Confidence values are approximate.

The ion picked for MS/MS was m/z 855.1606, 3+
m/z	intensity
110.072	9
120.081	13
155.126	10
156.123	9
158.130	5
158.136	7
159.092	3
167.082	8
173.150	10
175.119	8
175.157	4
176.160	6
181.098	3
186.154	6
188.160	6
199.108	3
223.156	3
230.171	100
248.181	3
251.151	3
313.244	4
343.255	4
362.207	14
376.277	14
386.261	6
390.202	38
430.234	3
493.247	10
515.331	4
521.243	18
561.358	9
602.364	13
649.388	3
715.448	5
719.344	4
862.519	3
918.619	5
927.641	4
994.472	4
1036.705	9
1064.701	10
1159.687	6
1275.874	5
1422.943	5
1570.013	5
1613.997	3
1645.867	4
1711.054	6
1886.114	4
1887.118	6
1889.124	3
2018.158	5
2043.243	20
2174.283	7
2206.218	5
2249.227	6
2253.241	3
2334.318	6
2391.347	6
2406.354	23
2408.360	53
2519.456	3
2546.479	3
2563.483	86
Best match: (+229.16)-C(+57.02)MPTFQFFK(+229.16)K(+229.16)GQK(+229.16)
Certainty: 99%
Elemental formula: C108[13C]16H195N23[15N]4O26S2
Monoisotopic mass: 2562.4626 Da
Matched intensity: 53%
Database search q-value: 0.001
Protein: Thioredoxin (TXN, P10599)
Residues: 73-85
Taxon: Homo sapiens
What each peak is: 120.08 (imm F); 230.17 (intact tag); 362.21 (a1); 376.28 (y1); 390.20 (b1); 493.25 (a2); 521.24 (b2); 561.36 (y3); 719.34 (b4); 918.62 (y4); 994.47 (b6); 1275.87 (y5); 1422.94 (y6); 1570.01 (y7); 1645.87 (b9); 2043.24 (y11); 2174.28 (y12); 2563.48 (p)

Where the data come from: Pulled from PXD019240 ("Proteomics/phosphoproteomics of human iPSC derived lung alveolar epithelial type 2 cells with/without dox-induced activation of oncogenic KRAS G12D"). Taxonomy: Homo sapiens. Recorded for this sample: strain: iPSC line with NKX2-1 GFP and SFTPC tdTomato reporters; material: iPSC-derived alveolar epithelial type 2 cells; genotype: doxycycline-inducible KRAS G12D in AAVS1; extract: whole proteome; tmt mix: doxycycline vs vehicle. Enzymatic digestion was performed using trypsin. Data were collected on Q Exactive HF-X. Fragment m/z values are singly charged equivalents where a charge could be assigned, and as recorded otherwise.